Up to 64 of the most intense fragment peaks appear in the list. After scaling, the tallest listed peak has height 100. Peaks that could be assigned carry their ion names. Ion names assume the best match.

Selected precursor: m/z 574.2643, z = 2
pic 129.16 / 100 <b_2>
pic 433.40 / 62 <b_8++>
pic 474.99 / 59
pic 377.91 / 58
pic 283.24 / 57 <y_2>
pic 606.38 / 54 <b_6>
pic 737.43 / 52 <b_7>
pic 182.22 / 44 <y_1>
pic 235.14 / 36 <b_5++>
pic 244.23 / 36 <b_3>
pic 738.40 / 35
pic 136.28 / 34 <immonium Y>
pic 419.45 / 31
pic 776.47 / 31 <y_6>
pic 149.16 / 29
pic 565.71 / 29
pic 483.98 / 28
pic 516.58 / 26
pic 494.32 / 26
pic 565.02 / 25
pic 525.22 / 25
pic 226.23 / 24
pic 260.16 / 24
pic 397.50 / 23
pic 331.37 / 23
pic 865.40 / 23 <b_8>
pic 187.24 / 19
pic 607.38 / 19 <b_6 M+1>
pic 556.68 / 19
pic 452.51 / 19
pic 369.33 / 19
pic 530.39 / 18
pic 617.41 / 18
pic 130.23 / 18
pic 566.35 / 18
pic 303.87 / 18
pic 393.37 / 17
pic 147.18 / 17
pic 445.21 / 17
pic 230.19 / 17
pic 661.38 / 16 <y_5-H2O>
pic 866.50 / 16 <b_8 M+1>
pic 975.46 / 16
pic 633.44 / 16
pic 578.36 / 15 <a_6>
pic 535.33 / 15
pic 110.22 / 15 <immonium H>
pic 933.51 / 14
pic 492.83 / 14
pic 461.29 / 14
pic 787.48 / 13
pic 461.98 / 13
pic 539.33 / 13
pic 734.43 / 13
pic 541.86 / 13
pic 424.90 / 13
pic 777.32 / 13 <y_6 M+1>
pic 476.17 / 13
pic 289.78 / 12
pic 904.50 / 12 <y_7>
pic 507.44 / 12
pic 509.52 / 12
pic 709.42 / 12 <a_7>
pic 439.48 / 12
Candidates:
- AGDKPHMQTY - 99%
Modified residues: none | Calculated mass: 1146.5128 Da | Precursor error: +1.1 ppm | Explained intensity: 41% | Protein: Succinate dehydrogenase [ubiquinone] iron-sulfur subunit, mitochondrial (SDHB, P21912) | Organism: Homo sapiens | Neutral mass: 1146.514 Da | Order not shown by the fragments: A1-G2

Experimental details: The analysed material came from Homo sapiens. The enzyme used for digestion was trypsin. Acquisition details: instrument Orbitrap Fusion, fragmentation HCD. The fragment scans are low resolution (about ±0.5 m/z).